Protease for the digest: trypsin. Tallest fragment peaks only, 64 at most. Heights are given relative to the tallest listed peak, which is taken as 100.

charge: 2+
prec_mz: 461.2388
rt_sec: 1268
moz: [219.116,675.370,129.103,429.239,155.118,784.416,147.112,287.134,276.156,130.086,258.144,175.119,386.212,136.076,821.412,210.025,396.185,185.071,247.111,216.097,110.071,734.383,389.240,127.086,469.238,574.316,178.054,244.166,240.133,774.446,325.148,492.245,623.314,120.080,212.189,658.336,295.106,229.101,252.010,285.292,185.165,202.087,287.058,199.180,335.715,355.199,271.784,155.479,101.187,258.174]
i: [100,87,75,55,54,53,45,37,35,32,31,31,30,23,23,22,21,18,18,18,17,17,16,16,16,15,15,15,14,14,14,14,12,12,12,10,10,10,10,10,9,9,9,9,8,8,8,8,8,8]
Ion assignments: 129.103 is y1-H2O; 130.086 is y1-NH3; 147.112 is y1; 219.116 is a2; 229.101 is b2-H2O; 247.111 is b2; 258.144 is y2-H2O; 276.156 is y2; 287.134 is TNA internal; 389.240 is y3; 429.239 is p-CH4SO++; 469.238 is b5-CH4SO; 574.316 is y5; 658.336 is y6-NH3; 675.370 is y6; 774.446 is y7
Candidate peptides:
#1 M(+15.99)VTNAIEK - 0.99
Formula: C38H68N10O14S
Precursor error: -0.7 ppm
Precursor neutral mass: 920.463 Da